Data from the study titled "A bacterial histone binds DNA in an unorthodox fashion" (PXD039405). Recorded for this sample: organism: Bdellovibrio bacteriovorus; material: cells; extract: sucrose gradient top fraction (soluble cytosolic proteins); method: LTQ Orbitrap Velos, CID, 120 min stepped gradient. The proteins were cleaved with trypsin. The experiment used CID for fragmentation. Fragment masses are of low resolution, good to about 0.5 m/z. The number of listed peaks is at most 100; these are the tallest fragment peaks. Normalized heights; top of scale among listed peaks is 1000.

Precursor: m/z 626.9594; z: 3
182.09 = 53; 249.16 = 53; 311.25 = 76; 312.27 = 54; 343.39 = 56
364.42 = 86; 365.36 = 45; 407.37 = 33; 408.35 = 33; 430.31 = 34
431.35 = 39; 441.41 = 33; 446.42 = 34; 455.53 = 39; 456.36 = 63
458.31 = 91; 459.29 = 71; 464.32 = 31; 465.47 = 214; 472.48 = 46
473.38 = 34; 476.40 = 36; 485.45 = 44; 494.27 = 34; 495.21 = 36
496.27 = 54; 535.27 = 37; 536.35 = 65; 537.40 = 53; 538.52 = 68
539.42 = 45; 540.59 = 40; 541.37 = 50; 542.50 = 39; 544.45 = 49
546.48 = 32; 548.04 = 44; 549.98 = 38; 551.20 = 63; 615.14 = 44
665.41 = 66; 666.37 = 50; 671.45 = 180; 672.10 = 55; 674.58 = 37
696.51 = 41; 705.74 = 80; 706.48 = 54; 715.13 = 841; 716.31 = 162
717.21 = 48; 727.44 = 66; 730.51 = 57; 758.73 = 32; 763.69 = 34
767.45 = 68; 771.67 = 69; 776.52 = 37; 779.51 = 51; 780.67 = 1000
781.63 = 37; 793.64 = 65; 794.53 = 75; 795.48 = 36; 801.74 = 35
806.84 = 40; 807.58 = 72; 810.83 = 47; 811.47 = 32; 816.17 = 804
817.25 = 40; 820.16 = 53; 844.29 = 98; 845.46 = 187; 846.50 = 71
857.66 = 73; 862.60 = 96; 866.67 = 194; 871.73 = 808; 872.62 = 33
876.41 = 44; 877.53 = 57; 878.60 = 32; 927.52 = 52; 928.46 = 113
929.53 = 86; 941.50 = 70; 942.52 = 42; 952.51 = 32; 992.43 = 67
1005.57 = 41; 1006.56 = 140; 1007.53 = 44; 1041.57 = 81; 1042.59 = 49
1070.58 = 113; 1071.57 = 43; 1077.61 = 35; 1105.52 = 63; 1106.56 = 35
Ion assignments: y6 (727.44), y6++ (364.42), y8++ +SD (465.47), y12++ (671.45), y13++ +S (715.13), y14++ +M (780.67), y15++ +A (816.17), y16++ +T (866.67), b2 +M(ox)T (249.16)
What it could be:
* M(ox)TAMSILADSDSAHREK (98%)
Modified residues: oxidation on M1
Molecular formula: C75H127N23O29S2
Monoisotopic mass: 1877.8611 Da
Bonds covered: 7 of 16
Protein match: Aminopeptidase N (pepN, Q6MK88)
Taxon: Bdellovibrio bacteriovorus
Neutral mass: 1877.856 Da
Residues whose order the peaks leave open: I6-D9, S10-D11, S12-K17